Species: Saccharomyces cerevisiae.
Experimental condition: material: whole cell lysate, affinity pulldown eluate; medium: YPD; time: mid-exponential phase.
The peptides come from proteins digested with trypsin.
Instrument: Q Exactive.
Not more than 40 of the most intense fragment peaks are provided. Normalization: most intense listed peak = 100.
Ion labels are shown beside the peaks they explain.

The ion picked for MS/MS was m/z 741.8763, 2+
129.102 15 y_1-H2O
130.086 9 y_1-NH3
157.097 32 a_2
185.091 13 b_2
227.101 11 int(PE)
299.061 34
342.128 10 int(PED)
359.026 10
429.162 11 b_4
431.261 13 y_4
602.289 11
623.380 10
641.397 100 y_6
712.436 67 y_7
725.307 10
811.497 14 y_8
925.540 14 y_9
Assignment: SPEDENVAPIGNLK 0.99
Modified residues: none
Error: +1.3 ppm
Explained intensity: 81%
Organism: Saccharomyces cerevisiae
Order not fixed by the main ion series: S1-P2, E3-D4, P9-I10, G11-K14